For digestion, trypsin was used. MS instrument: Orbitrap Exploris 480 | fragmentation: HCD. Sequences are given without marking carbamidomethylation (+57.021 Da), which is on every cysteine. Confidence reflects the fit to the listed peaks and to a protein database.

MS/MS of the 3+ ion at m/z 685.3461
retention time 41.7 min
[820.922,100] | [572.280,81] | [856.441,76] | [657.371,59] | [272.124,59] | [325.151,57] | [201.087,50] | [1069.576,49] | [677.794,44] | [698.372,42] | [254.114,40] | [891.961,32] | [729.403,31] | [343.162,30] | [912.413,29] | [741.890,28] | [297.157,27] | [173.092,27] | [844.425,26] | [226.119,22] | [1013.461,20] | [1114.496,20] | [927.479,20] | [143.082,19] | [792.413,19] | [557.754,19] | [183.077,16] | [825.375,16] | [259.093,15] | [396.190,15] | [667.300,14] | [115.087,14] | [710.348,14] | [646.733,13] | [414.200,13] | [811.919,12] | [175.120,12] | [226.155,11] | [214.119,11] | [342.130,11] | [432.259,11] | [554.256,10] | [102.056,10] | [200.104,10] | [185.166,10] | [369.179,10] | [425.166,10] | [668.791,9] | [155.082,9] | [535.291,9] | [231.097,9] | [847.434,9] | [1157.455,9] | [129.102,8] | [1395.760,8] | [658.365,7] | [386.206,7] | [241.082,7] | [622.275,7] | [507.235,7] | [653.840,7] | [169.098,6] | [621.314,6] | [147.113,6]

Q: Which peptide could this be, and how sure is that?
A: EAAAAGTSPTGAPKN(deam)GAVQQAR
Estimated confidence: 0.98

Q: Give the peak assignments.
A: a1 102.056 | int. AA-CO 115.087 | int. AA 143.082 | int. AP 169.098 | a2 173.092 | y1 175.120 | b2-H2O 183.077 | int. QA 200.104 | b2 201.087 | int. AAA 214.119 | int. GAP 226.119 | int. PK 226.155 | b3-H2O 254.114 | b3 272.124 | b4-H2O 325.151 | b4 343.162 | a5 386.206 | b5-H2O 396.190 | b5 414.200 | y10 2+ 535.291 | b7-H2O 554.256 | y14 2+ 698.372 | y7 729.403 | y15 2+ 741.890 | y16 2+ 792.413 | y17-H2O 2+ 811.919 | y17 2+ 820.922 | y8 844.425 | y18-H2O 2+ 847.434 | y18 2+ 856.441 | y19 2+ 891.961 | y20 2+ 927.479 | y10 1069.576

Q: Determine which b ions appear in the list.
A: b2, b3, b4 and b5.